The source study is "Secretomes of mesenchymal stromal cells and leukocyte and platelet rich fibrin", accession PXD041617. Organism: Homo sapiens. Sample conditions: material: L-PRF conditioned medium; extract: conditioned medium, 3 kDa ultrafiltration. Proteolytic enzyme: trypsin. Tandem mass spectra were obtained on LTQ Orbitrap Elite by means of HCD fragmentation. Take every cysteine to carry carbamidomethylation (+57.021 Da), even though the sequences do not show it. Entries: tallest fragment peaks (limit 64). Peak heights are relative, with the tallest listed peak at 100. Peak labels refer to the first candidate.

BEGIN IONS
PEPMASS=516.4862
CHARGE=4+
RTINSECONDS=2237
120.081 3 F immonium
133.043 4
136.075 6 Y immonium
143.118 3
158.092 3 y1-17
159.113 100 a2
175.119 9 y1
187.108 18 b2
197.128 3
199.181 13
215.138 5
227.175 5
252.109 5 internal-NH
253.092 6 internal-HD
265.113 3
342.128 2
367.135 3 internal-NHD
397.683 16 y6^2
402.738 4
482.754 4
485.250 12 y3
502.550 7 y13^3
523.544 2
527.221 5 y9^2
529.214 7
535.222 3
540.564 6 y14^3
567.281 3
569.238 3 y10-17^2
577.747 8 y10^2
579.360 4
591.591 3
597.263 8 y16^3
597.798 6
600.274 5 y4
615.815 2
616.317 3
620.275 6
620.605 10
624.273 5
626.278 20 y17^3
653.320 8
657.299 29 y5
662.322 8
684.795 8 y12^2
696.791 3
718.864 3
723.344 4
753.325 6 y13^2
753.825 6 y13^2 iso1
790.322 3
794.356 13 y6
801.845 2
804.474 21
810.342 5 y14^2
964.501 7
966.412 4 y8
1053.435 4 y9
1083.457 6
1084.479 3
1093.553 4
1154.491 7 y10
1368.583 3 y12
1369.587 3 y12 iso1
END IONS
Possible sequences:
#1 SVSGINHDVTSGDHGDYFR [0.99]
Elemental formula: C87H127N27O32
Precursor error: +0.8 ppm
Share of listed intensity explained: 66%
Protein: Carboxypeptidase N catalytic chain (CPN1, P15169)
Protein positions: 360-378
Measured neutral mass: 2061.916 Da
Order not shown by the fragments: S1-V2, G4-I5, D8-V9, G12-D13, Y17-F18